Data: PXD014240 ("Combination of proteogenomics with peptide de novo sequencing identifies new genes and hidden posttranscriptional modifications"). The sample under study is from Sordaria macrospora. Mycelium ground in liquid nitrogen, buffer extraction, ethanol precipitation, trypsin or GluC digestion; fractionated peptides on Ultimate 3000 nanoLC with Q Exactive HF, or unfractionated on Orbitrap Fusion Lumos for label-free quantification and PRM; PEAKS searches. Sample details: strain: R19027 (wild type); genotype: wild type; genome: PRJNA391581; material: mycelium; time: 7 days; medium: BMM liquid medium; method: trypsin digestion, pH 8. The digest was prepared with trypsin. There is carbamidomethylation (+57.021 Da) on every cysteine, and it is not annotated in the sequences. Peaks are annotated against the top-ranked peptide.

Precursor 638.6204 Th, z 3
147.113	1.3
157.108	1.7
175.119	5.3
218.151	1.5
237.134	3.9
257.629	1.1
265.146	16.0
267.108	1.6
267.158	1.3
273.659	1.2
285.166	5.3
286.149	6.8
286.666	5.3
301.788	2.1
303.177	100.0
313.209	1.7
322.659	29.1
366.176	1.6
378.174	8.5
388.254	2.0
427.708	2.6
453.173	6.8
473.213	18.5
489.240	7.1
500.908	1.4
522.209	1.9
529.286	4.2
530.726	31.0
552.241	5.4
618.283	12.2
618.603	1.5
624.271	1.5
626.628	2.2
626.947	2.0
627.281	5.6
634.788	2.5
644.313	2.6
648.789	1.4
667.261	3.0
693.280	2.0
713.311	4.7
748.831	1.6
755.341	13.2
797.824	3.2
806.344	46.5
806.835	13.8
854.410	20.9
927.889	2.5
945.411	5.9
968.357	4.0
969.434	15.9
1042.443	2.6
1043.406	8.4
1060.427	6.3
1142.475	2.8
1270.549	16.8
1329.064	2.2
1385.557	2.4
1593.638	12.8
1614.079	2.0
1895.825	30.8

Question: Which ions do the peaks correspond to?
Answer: b2++ at 157.108, y1+ at 175.119, int(VH) at 237.134, b4++ at 265.146, int(HE) at 267.108, y2-H2O+ at 285.166, y2-NH3+ at 286.149, y2+ at 303.177, b2+ at 313.209, b5++ at 322.659, int(VHE) at 366.176, y6++ at 378.174, y7++ at 427.708, int(HEAD) at 453.173, b7++ at 473.213, y4+ at 489.240, b8-NH3++ at 522.209, b4+ at 529.286, b8++ at 530.726, y5+ at 618.283, b5-NH3+ at 627.281, b5+ at 644.313, b10++ at 648.789, y11++ at 693.280, b11++ at 713.311, b12++ at 748.831, y6+ at 755.341, b13-NH3++ at 797.824, b13++ at 806.344, y7+ at 854.410, b7+ at 945.411, y8+ at 969.434, b8-H2O+ at 1042.443, b8-NH3+ at 1043.406, b8+ at 1060.427, b9-NH3+ at 1142.475, y10+ at 1270.549, y11+ at 1385.557

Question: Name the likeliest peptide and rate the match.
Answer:
  RRTDDWDDVHEADQR, 99%